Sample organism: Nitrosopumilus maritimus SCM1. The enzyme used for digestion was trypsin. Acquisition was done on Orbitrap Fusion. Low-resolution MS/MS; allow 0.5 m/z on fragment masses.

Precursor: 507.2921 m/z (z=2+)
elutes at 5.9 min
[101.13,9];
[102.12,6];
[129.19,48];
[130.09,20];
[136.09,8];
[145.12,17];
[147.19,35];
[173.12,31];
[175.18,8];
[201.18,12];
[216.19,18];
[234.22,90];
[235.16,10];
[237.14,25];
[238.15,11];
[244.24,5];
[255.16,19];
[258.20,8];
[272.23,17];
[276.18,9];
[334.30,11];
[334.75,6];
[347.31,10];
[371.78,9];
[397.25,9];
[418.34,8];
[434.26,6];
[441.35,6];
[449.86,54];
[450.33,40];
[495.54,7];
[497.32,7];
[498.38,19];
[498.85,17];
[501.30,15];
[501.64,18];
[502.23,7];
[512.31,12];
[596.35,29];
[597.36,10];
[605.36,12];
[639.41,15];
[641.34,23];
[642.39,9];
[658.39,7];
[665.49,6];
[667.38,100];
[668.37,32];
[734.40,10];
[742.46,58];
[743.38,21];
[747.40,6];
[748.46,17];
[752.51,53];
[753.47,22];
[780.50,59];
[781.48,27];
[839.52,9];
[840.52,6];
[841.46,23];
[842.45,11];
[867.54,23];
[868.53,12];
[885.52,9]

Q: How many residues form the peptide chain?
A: 10 residues in total.

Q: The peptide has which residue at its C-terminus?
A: K, lysine.

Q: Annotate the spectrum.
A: 147.19 = y1 +K; 234.22 = y2 +S; 347.31 = y3 +I; 418.34 = y4 +A; 742.46 = y8; 371.78 = y8++; 449.86 = y9++ +R; 272.23 = b2 +DR; 497.32 = b5 +PAG; 596.35 = b6 +V; 667.38 = b7 +A; 780.50 = b8 +I; 867.54 = b9 +S; 434.26 = b9++; 129.19 = y1-H2O; 216.19 = y2-H2O; 255.16 = b2-NH3; 244.24 = a2; 639.41 = a7; 839.52 = a9; 498.38 = prec-H2O++; 597.36 = b6 isotope; 668.37 = b7 isotope; 743.38 = y8 isotope; 781.48 = b8 isotope; 868.53 = b9 isotope

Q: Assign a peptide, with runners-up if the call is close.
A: DRPAGVAISK (confidence 99%)

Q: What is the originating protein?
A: Threonine synthase (Nmar_1549, A9A4Z1), residues 106 to 115.

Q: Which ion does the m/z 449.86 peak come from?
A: Peak at m/z 449.86, assigned y9++: the last 9 residues (RPAGVAISK), charge 2+.